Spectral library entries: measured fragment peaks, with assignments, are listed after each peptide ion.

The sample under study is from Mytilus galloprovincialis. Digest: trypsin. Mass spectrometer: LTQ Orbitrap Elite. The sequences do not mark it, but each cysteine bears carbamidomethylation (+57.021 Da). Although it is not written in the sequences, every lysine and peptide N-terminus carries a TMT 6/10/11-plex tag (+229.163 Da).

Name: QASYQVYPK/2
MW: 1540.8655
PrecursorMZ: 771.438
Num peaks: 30
136.075 17 immonium Y
167.092 38
176.160 5
186.152 5
188.159 9
230.170 84 cleaved tag
253.241 43
253.254 58
257.255 100
257.267 73
259.261 93
259.274 74
292.128 7
330.233 21 a1
358.228 31 b1
376.275 18 y1
401.269 6 a2
429.265 15 b2
445.761 9
473.326 65 y2
474.798 10
516.296 23 b3
636.390 15 y3
651.365 9 a4
679.359 21 b4
696.387 10
735.413 8
779.424 13 a5
807.417 64 b5
906.485 26 b6
Probability: 99%

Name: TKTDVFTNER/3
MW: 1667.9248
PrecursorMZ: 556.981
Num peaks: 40
110.071 10
120.081 18 immonium F
158.092 9 y1-NH3
175.119 45 y1
188.159 7
216.098 6
230.170 50 cleaved tag
248.180 6
253.241 62
253.254 74
255.248 80
255.260 99
259.261 64
259.274 50
261.268 81
272.171 20
331.217 7 b1
376.275 6
401.177 7 y3-NH3
519.250 6 y4
666.316 9 y5
747.426 9
749.430 13
755.907 7
765.388 32 y6
832.564 7
880.413 6 y7
904.552 100 b4
981.459 8 y8
1003.615 23 b5
1122.686 9 a6
1150.685 14 b6
1353.676 7
1355.677 10
1358.698 14
1360.695 12
1439.766 6
1511.802 19
1513.811 32
1668.927 23 p
Probability: 99%